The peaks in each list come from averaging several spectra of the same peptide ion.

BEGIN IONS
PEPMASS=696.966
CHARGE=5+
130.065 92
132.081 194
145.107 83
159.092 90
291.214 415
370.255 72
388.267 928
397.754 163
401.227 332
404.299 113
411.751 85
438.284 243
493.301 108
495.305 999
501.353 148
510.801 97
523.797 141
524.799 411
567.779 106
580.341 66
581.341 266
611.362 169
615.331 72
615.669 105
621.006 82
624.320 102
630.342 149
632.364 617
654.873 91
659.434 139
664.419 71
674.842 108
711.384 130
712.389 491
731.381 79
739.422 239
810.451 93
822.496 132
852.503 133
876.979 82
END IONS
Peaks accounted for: 495.305 y_3; 632.364 y_4; 712.389 b_9++; 291.214 y_1; 524.799 b_6++; 581.341 b_7++; 438.284 y_2; 630.342 b_13+++; 659.434 b_3; 822.496 b_4; 674.842 y_10++; 567.779 y_8++; 624.320 y_9++; 810.451 b_11-H2O++; 654.873 b_8++; 411.751 b_4++; 145.107 cleaved tag; 731.381 y_11++
Candidate peptides:
  (+144.10)-ELK(+144.10)YPELFDLTNHMLTLC(+57.02)DNIHGFK(+144.10) (99%)
Modified residues: an iTRAQ 4-plex tag on the N-terminus, an iTRAQ 4-plex tag on K3, carbamidomethylation on C18 and an iTRAQ 4-plex tag on K25; Explained intensity: 56%; Protein: Merozoite surface protein 1 (MSP1, Q8I0U8); Location: 156-180; Protein's organism: Plasmodium falciparum; Stretches of unproven order: E1-K3, P5-E6, L10-H13, C18-I21

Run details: Biological source: Plasmodium falciparum. The experiment used HCD for fragmentation.